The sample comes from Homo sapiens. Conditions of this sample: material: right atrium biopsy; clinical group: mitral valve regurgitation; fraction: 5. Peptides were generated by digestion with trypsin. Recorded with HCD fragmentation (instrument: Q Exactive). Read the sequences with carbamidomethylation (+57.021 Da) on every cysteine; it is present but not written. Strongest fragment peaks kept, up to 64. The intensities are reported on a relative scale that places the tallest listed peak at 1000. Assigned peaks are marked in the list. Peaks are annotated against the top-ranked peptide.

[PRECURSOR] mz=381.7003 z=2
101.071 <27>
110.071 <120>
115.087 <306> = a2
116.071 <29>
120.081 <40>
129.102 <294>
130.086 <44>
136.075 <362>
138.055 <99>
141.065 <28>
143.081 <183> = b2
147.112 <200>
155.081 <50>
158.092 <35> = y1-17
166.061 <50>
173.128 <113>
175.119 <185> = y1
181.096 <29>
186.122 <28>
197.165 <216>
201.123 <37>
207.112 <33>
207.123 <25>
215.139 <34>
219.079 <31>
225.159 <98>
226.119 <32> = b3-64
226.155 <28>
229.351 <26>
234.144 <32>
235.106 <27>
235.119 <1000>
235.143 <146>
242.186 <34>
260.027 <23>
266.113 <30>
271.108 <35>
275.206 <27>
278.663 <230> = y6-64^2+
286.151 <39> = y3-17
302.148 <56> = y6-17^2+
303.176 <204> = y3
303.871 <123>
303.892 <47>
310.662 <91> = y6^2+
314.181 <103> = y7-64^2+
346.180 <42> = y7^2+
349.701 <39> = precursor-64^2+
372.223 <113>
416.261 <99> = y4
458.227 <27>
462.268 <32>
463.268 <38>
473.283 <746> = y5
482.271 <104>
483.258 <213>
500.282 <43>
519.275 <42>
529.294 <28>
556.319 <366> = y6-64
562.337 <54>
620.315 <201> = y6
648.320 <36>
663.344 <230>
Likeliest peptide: AAM[Oxidation]GLGAR (0.99)
Monoisotopic mass: 761.3854 Da | Error: +0.8 ppm | Cleavages seen: 6 of 7 | From protein: 2-hydroxyacyl-CoA lyase 2 (ILVBL, A1L0T0) | Position in protein: 578-585 | Organism: Homo sapiens | Order not fixed by the main ion series: G6-A7